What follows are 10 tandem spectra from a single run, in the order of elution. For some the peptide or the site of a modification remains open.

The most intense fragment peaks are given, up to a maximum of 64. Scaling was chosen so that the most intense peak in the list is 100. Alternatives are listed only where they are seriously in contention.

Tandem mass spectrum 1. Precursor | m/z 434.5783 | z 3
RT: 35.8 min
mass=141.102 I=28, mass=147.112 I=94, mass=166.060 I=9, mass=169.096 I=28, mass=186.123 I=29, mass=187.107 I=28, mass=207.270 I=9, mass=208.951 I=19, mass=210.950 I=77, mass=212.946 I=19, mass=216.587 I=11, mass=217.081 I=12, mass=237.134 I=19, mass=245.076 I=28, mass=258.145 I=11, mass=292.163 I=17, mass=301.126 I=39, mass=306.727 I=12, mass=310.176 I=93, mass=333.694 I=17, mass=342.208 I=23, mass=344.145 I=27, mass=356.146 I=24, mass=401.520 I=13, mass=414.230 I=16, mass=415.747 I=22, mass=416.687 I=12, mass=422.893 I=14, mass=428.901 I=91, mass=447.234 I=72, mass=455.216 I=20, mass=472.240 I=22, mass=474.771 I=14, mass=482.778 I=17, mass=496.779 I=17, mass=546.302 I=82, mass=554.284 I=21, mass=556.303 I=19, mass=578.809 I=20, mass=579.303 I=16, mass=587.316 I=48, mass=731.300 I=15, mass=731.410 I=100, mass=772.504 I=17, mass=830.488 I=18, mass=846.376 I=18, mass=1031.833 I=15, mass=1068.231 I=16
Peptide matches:
1) KEDVVK(cam)VHYK: favoured, 75%
Peak labels: y(1) at 147.112 | y(2) at 310.176 | precursor-NH3(3+) at 428.901 | y(4) at 546.302 | y(3) at 447.234 | y(9)(2+) at 587.316 | int. ED at 245.076 | int. EDV at 344.145 | b(3)-NH3 at 356.146 | y(6)(2+) at 415.747 | b(4) at 472.240 | b(5)-NH3 at 554.284 | b(4)-NH3 at 455.216 | int. VH at 237.134 | y(6) at 830.488 | b(8)(2+) at 496.779 | y(2)-H2O at 292.163 | int. ED-CO at 217.081 | b(2) at 258.145

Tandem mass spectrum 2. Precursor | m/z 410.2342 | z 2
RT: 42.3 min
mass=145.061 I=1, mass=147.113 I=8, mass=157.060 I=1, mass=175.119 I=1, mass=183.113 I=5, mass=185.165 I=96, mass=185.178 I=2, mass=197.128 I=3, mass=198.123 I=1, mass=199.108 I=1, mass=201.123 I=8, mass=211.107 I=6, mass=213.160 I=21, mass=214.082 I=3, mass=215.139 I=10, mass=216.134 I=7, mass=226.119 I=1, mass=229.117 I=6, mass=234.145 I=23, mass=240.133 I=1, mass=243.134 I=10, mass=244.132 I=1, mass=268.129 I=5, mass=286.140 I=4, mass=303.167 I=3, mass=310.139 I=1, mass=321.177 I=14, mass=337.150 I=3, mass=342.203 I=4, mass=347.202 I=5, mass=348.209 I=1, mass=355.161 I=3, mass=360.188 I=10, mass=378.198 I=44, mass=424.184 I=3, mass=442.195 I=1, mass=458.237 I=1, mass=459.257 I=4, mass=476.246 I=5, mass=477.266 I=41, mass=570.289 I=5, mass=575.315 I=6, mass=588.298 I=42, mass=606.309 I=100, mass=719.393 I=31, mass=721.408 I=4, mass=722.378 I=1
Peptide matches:
1) VIEVGSSK as its M+1 isotope: probable, 90%
PTMs: none; Calculated monoisotopic mass: 817.4545 Da; Backbone bonds with an ion: 7 of 7; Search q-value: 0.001; Species: Bdellovibrio bacteriovorus
Peak labels: y(6) at 606.309 | a(2) at 185.165 | y(4) at 378.198 | y(6)-H2O at 588.298 | y(5) at 477.266 | y(7) at 719.393 | y(2) at 234.145 | b(2) at 213.160 | y(3) at 321.177 | y(4)-H2O at 360.188 | int. IE-CO at 215.139 | int. IE at 243.134 | y(1) at 147.113 | int. EV-CO at 201.123 | y(2)-H2O at 216.134 | int. EV-H2O at 211.107 | int. EV at 229.117 | int. EVG-H2O at 268.129 | y(5)-H2O at 459.257 | b(3) at 342.203 | int. EVG at 286.140 | y(3)-H2O at 303.167 | int. GS at 145.061

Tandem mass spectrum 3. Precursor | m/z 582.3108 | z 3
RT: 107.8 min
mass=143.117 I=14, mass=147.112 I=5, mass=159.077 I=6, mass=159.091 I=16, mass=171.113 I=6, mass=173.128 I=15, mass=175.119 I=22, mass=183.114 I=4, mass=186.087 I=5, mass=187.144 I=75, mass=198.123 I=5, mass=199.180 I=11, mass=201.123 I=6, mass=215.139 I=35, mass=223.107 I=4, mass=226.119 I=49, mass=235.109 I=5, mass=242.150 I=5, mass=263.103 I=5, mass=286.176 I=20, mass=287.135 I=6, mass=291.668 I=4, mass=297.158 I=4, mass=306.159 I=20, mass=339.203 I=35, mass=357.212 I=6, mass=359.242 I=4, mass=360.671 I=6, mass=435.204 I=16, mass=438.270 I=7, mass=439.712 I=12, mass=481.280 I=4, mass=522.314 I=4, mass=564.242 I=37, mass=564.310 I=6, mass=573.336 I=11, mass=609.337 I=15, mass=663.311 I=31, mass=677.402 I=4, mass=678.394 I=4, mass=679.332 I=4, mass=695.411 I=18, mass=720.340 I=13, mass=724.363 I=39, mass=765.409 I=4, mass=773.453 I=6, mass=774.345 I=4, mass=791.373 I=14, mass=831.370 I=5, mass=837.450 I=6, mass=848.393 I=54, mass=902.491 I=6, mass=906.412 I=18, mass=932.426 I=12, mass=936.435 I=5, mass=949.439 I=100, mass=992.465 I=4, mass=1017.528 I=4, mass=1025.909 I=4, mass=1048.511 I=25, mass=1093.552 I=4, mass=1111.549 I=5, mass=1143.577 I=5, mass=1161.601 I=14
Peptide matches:
1) TLAAPQLVTGQVEEMR as its M+2 isotope: secure, 99%
PTMs: none; Calculated monoisotopic mass: 1741.9033 Da; Backbone bonds with an ion: 13 of 15; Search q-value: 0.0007; Species: Bdellovibrio bacteriovorus
Peak labels: y(8) at 949.439 | a(2) at 187.144 | y(7) at 848.393 | int. PQ at 226.119 | y(4) at 564.242 | b(2) at 215.139 | b(4)-H2O at 339.203 | y(5) at 663.311 | y(9) at 1048.511 | y(1) at 175.119 | y(2) at 306.159 | b(3) at 286.176 | b(7) at 695.411 | y(3) at 435.204 | int. VT-CO at 173.128 | y(6) at 791.373 | y(10) at 1161.601 | y(8)-NH3 at 932.426 | int. PQLV at 438.270 | b(4) at 357.212 | int. TG at 159.077 | b(6)-H2O at 564.310 | int. VT at 201.123 | int. TGQ at 287.135 | int. PQ-CO at 198.123 | int. QL at 242.150 | y(10)-H2O at 1143.577 | int. GQ at 186.087 | y(7)-NH3 at 831.370 | int. APQ at 297.158 | y(6)-NH3 at 774.345 | b(7)-H2O at 677.402 | int. VT-H2O at 183.114

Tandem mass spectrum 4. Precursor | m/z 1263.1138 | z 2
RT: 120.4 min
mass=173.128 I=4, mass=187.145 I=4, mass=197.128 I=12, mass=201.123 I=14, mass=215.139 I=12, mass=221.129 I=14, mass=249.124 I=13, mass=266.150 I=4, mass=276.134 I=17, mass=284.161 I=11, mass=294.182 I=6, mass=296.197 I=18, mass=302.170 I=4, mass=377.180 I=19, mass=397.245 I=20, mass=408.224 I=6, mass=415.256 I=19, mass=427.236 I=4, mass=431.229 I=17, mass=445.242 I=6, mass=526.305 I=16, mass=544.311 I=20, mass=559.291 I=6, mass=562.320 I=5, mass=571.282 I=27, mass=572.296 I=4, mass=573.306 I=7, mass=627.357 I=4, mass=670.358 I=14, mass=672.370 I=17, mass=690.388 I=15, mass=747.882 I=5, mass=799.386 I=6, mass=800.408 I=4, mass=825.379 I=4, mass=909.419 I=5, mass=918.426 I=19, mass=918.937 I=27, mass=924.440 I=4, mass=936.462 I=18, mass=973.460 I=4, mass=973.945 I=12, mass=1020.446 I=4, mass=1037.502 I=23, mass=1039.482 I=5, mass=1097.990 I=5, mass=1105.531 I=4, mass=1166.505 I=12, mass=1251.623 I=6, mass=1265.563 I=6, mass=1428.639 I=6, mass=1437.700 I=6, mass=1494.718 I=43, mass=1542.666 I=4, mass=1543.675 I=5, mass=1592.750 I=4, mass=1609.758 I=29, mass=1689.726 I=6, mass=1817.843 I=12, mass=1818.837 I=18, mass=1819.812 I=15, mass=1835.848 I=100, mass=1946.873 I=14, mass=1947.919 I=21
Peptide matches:
1) LTVTFQPEN(deam)GGETITHEVYNFK: probable, 90%
PTMs: deamidation on N9; Calculated monoisotopic mass: 2524.2122 Da; Backbone bonds with an ion: 15 of 21
Peak labels: y(16) at 1835.848 | y(13) at 1494.718 | y(14) at 1609.758 | y(4) at 571.282 | y(8) at 1037.502 | b(4)-H2O at 397.245 | b(5)-H2O at 544.311 | int. TFQ at 377.180 | b(4) at 415.256 | y(16)(2+) at 918.426 | y(7) at 936.462 | y(16)-NH3 at 1818.837 | b(3)-H2O at 296.197 | int. FQ at 276.134 | b(6)-H2O at 672.370 | b(6) at 690.388 | y(5) at 670.358 | int. TV at 201.123 | y(17)-NH3 at 1946.873 | int. TF-CO at 221.129 | int. TF at 249.124 | y(16)-H2O at 1817.843 | b(2) at 215.139 | y(17)-NH3(2+) at 973.945 | b(2)-H2O at 197.128 | int. TVT-H2O at 284.161 | y(10) at 1251.623 | y(3) at 408.224 | y(6) at 799.386 | y(12) at 1437.700 | y(2) at 294.182 | b(5) at 562.320 | y(16)-H2O(2+) at 909.419 | y(19)-NH3(2+) at 1097.990 | y(17)-H2O(2+) at 973.460 | y(14)-NH3 at 1592.750 | int. TV-CO at 173.128 | int. TVT at 302.170 | a(2) at 187.145

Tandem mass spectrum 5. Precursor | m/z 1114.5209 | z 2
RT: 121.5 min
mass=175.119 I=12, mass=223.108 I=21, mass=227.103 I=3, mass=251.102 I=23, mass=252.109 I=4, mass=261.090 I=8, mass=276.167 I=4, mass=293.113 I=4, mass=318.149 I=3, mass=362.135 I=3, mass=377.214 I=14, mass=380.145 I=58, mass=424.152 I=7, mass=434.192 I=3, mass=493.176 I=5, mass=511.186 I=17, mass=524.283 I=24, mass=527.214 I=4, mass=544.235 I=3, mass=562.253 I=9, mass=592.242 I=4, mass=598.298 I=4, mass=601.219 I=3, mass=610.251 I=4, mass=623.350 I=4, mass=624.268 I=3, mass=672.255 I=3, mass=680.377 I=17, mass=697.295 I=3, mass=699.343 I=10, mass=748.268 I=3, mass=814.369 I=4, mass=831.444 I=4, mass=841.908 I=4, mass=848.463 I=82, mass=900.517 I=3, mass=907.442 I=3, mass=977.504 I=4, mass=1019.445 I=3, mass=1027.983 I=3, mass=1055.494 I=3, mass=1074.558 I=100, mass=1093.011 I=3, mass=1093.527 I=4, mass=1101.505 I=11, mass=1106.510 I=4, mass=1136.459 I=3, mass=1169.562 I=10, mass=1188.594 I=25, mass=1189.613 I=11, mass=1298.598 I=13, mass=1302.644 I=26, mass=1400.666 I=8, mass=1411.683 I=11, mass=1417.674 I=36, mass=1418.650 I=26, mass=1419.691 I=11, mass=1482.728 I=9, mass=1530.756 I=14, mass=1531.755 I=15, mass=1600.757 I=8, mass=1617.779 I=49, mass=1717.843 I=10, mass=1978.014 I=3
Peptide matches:
1) SYEMVSLDNNPEPAGVFTTR as its M+1 isotope: secure, 99%
PTMs: none; Calculated monoisotopic mass: 2226.0263 Da; Backbone bonds with an ion: 17 of 19; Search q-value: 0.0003; Species: Bdellovibrio bacteriovorus
Peak labels: y(10) at 1074.558 | y(8) at 848.463 | b(3) at 380.145 | y(15) at 1617.779 | y(13) at 1417.674 | y(12) at 1302.644 | y(11) at 1188.594 | y(4) at 524.283 | b(2) at 251.102 | a(2) at 223.108 | y(6) at 680.377 | b(4) at 511.186 | y(14)+i at 1531.755 | y(3) at 377.214 | y(14) at 1530.756 | y(1) at 175.119 | y(15)-NH3 at 1600.757 | int. EM at 261.090 | int. YEM at 424.152 | b(4)-H2O at 493.176 | int. YE at 293.113 | y(2) at 276.167 | y(9) at 977.504 | y(5) at 623.350 | b(5) at 610.251 | y(8)-NH3 at 831.444 | b(5)-H2O at 592.242 | b(3)-H2O at 362.135 | int. PE at 227.103 | b(10)-NH3 at 1136.459 | int. MVS at 318.149

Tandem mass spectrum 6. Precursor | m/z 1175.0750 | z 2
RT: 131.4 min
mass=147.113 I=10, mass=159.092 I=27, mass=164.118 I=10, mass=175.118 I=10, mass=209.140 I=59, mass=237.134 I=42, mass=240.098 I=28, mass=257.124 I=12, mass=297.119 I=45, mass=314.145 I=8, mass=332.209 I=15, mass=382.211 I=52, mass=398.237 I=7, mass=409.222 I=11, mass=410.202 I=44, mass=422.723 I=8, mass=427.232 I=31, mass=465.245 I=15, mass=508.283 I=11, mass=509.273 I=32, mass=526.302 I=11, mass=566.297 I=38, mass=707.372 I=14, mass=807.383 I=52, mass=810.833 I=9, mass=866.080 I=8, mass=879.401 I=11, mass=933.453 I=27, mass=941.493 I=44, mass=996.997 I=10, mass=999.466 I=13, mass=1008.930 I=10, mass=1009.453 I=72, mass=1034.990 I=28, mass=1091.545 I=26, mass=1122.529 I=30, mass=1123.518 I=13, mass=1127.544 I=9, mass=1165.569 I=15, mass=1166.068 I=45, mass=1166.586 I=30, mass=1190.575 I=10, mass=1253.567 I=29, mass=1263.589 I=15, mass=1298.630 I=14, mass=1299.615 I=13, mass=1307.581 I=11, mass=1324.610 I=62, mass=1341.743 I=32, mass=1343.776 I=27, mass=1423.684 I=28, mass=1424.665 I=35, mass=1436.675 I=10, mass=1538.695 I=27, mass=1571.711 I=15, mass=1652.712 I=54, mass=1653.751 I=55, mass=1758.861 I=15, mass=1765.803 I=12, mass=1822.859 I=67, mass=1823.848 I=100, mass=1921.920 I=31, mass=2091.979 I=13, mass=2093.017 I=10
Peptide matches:
1) QQGLVGINDVAMISDQGNFWR as its M+1 isotope: probable, 90%
2) QQGLVGIN(deam)DVAMISDQGNFWR: outside chance, 10%
A deamidated peptide is hard to tell from a heavier isotope of the unmodified one.
PTMs: none; Calculated monoisotopic mass: 2347.1379 Da; Backbone bonds with an ion: 13 of 20; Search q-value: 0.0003; Species: Bdellovibrio bacteriovorus
Peak labels for the first candidate: b(18)-NH3 at 1823.848 | y(8) at 1009.453 | y(16) at 1822.859 | y(11) at 1324.610 | y(6) at 807.383 | precursor-NH3(2+) at 1166.068 | b(3)-NH3 at 297.119 | b(4)-NH3 at 410.202 | b(6)-NH3 at 566.297 | b(5)-NH3 at 509.273 | b(4) at 427.232 | y(17) at 1921.920 | y(9) at 1122.529 | y(10) at 1253.567 | b(2)-NH3 at 240.098 | y(12) at 1423.684 | y(13) at 1538.695 | imm(W) at 159.092 | precursor-H2O(2+) at 1165.569 | y(15) at 1765.803 | b(2) at 257.124 | b(5) at 526.302 | b(4)-H2O at 409.222 | b(5)-H2O at 508.283 | y(11)-NH3 at 1307.581 | y(1) at 175.118 | b(3) at 314.145 | int. QGLV at 398.237

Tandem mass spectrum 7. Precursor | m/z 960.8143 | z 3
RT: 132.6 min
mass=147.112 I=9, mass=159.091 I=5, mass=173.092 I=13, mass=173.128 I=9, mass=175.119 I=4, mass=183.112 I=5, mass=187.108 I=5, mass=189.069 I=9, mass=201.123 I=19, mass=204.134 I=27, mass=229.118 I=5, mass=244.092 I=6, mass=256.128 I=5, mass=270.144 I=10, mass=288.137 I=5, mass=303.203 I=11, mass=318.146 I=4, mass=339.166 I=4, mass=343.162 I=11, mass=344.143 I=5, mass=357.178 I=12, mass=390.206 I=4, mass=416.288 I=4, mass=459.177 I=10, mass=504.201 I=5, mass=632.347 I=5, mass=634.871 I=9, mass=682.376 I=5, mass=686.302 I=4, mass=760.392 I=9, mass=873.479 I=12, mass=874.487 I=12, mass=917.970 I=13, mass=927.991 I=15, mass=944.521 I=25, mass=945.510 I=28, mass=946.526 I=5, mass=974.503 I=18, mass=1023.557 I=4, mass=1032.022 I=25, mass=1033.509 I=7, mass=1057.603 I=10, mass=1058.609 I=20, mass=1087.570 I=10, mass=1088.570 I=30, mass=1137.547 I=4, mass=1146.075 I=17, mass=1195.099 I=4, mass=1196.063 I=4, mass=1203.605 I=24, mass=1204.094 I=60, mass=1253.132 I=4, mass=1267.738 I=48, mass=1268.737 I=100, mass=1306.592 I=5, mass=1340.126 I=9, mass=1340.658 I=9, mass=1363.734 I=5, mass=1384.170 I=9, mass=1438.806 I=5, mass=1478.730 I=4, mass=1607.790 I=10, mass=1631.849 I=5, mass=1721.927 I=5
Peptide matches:
1) LSSSVDDIDLNLEDFTNRVNSELVGK as its M+1 isotope: secure, 99%
PTMs: none; Calculated monoisotopic mass: 2878.4196 Da; Backbone bonds with an ion: 14 of 25; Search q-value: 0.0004; Species: Bdellovibrio bacteriovorus
Peak labels: y(19)(2+) at 1088.570 | y(2) at 204.134 | y(18)(2+) at 1032.022 | y(21)(2+) at 1203.605 | b(2) at 201.123 | y(17)(2+) at 974.503 | y(20)(2+) at 1146.075 | y(16)(2+) at 917.970 | b(4)-H2O at 357.178 | int. DLN at 343.162 | y(3) at 303.203 | b(3)-H2O at 270.144 | y(14) at 1607.790 | a(2) at 173.128 | y(1) at 147.112 | y(12) at 1363.734 | int. DDI at 344.143 | y(12)(2+) at 682.376 | b(2)-H2O at 183.112 | y(2)-NH3 at 187.108 | b(7)-H2O at 686.302 | y(21)-NH3(2+) at 1195.099 | y(4) at 416.288 | y(22)(2+) at 1253.132 | y(20)-NH3(2+) at 1137.547

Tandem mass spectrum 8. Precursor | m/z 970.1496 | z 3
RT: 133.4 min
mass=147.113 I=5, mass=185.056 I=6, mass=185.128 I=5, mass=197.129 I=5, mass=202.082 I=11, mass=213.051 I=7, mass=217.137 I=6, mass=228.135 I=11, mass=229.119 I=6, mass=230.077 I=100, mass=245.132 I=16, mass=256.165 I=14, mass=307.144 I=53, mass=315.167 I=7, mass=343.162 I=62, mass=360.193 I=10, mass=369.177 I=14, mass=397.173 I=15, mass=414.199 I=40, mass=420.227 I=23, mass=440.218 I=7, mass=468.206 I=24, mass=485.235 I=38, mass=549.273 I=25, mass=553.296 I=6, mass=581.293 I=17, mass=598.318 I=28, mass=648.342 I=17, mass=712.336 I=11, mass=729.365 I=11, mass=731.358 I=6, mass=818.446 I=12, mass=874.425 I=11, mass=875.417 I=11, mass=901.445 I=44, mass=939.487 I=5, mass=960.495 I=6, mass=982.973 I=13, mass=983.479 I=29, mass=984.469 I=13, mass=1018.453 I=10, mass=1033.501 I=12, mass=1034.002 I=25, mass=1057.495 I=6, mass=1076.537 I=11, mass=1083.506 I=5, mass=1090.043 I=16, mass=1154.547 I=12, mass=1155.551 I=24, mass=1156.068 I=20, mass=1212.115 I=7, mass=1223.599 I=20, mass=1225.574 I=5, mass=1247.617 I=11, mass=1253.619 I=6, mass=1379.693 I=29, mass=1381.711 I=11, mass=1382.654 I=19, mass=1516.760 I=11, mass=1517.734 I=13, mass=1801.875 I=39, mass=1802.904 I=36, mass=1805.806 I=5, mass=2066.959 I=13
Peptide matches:
1) DNLAALMITYPSTHGVFEEGIVEIC(cam)K as its M+1 isotope: secure, 99%
PTMs: carbamidomethylation on C25; Calculated monoisotopic mass: 2906.4194 Da; Backbone bonds with an ion: 19 of 25; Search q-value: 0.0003; Species: Bdellovibrio bacteriovorus
Peak labels: b(2) at 230.077 | b(3) at 343.162 | y(2) at 307.144 | y(16)(2+) at 901.445 | b(4) at 414.199 | y(16) at 1801.875 | b(5) at 485.235 | y(12) at 1379.693 | y(17)(2+)+i at 983.479 | b(6) at 598.318 | y(4) at 549.273 | y(18)(2+)+i at 1034.002 | b(5)-NH3 at 468.206 | y(20)(2+) at 1155.551 | y(3) at 420.227 | y(10) at 1223.599 | y(5) at 648.342 | b(6)-NH3 at 581.293 | int. LM at 245.132 | y(19)(2+) at 1090.043 | b(4)-NH3 at 397.173 | int. LAA at 256.165 | y(17)(2+) at 982.973 | y(7) at 818.446 | y(18)(2+) at 1033.501 | a(2) at 202.082 | y(22)(2+) at 1247.617 | y(9) at 1076.537 | b(7) at 729.365 | int. NL at 228.135 | y(13) at 1516.760 | b(7)-NH3 at 712.336 | a(3) at 315.167 | b(2)-NH3 at 213.051 | y(21)(2+) at 1212.115 | int. VE at 229.119 | int. LM-CO at 217.137 | int. LA at 185.128 | y(1) at 147.113

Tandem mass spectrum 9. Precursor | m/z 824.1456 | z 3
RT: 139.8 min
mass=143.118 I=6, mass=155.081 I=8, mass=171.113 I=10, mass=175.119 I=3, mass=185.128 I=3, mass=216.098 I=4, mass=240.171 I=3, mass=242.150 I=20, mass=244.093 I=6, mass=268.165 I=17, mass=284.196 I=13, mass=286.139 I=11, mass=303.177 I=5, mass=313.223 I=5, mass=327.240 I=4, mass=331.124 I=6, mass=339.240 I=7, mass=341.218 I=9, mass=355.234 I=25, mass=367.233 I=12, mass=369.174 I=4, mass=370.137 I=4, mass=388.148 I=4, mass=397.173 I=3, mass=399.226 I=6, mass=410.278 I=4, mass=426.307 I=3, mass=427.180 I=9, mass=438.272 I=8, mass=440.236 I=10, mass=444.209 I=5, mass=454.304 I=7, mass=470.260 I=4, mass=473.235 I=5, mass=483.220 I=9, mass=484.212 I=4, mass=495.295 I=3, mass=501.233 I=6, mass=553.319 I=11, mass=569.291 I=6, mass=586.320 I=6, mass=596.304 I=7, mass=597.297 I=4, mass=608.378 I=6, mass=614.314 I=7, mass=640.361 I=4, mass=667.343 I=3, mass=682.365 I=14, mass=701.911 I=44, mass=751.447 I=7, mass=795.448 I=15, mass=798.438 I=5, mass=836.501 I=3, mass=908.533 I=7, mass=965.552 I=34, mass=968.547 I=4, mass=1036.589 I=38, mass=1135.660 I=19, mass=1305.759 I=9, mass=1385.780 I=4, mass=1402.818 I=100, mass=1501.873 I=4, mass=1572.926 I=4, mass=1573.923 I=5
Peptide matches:
1) LSQDGILAVAVPGLVAGLLEIHQR as its M+1 isotope: secure, 99%
PTMs: none; Calculated monoisotopic mass: 2468.4115 Da; Backbone bonds with an ion: 18 of 23; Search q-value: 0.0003; Species: Bdellovibrio bacteriovorus
Peak labels: y(13) at 1402.818 | y(13)(2+) at 701.911 | y(9) at 1036.589 | y(8) at 965.552 | int. GILA at 355.234 | int. AVA at 242.150 | y(10) at 1135.660 | int. AVP at 268.165 | y(6) at 795.448 | y(5) at 682.365 | int. GIL at 284.196 | int. VAVP at 367.233 | int. DGI at 286.139 | y(4) at 553.319 | y(3) at 440.236 | int. GI at 171.113 | int. AVAV at 341.218 | b(4)-NH3 at 427.180 | b(5)-H2O at 483.220 | y(12) at 1305.759 | int. PGLVA at 438.272 | int. PG at 155.081 | b(6) at 614.314 | y(7) at 908.533 | b(6)-H2O at 596.304 | y(14)(2+) at 751.447 | int. GI-CO at 143.118 | b(5) at 501.233 | a(6) at 586.320 | int. SQD at 331.124 | int. QD at 244.093 | int. DGIL at 399.226 | y(2) at 303.177 | a(5) at 473.235 | b(4) at 444.209 | y(15)+i at 1573.923 | b(8) at 798.438 | int. SQ at 216.098 | y(14) at 1501.873 | y(15) at 1572.926 | int. SQDG at 388.148 | b(10) at 968.547 | y(13)-NH3 at 1385.780 | int. LA at 185.128 | y(1) at 175.119 | int. PGLVAG at 495.295 | y(16)(2+) at 836.501

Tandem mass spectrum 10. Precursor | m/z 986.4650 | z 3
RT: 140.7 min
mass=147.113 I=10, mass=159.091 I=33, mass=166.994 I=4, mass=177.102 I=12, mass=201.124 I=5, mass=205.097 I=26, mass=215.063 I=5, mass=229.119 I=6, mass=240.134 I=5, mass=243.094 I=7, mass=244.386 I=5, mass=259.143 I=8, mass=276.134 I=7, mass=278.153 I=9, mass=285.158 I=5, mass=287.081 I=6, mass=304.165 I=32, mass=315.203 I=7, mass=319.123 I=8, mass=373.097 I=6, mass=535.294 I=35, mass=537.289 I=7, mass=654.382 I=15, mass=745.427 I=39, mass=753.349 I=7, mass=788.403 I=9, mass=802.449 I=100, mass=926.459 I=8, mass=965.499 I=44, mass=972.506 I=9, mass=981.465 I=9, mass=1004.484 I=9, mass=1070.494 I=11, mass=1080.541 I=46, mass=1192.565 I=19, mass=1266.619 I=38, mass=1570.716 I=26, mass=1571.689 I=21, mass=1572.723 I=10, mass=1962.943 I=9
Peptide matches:
1) GFVFQSSEIYGGLGSC(cam)WDYGPLGSLMK as its M+2 isotope: probable, 90%
PTMs: carbamidomethylation on C16; Calculated monoisotopic mass: 2954.3619 Da; Backbone bonds with an ion: 10 of 26; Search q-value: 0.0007; Species: Bdellovibrio bacteriovorus
Peak labels: y(8) at 802.449 | y(10) at 1080.541 | y(7) at 745.427 | y(11) at 1266.619 | y(5) at 535.294 | imm(W) at 159.091 | b(3) at 304.165 | b(2) at 205.097 | a(2) at 177.102 | y(1) at 147.113 | y(2) at 278.153 | y(5)-H2O(2+) at 259.143 | b(7) at 753.349 | int. FQ at 276.134 | int. SL at 201.124

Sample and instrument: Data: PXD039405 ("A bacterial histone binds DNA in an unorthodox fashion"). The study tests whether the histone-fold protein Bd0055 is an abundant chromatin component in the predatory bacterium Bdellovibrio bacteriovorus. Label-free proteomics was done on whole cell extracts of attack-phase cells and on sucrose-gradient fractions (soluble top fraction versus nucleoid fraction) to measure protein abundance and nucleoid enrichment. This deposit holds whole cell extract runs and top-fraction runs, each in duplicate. Experimental condition: organism: Bdellovibrio bacteriovorus; material: cells; extract: whole cell extract; method: Q Exactive, HCD, 120 min gradient. The proteins were cleaved with trypsin. The experiment used HCD for fragmentation.